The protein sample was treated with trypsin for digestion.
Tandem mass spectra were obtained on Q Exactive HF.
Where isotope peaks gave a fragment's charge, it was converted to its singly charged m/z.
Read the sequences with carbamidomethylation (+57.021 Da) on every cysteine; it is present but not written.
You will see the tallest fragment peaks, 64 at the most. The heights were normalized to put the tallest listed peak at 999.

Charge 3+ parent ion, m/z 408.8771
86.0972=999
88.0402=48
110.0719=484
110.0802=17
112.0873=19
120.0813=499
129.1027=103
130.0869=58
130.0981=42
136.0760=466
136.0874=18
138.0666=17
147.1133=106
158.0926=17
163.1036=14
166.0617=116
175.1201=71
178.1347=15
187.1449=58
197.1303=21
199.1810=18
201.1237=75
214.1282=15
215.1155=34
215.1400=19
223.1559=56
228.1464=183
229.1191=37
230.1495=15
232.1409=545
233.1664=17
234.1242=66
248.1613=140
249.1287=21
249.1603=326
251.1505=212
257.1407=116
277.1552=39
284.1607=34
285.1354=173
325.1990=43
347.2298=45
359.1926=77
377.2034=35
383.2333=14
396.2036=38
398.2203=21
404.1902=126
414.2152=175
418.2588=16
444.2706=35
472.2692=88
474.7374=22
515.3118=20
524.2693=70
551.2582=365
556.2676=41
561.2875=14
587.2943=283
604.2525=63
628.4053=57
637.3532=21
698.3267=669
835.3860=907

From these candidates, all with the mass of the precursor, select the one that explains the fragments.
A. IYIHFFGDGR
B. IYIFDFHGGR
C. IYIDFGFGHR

Answer: A

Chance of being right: 99%
Assigned peaks:
imm L/I	86.0972
imm D	88.0402
imm H	110.0719
imm R-NH3	112.0873
imm F	120.0813
imm Y	136.0760
y1-NH3	158.0926
y1	175.1201
y2-H2O	214.1282
y2-NH3	215.1155
int. IH-CO	223.1559
y2	232.1409
a2	249.1603
int. IH	251.1505
int. HF-CO	257.1407
b2	277.1552
int. HF	285.1354
int. IHF	398.2203
y4	404.1902
int. YIH	414.2152
y8^2	474.7374
y5	551.2582
y9^2	556.2676
y6	698.3267
y7	835.3860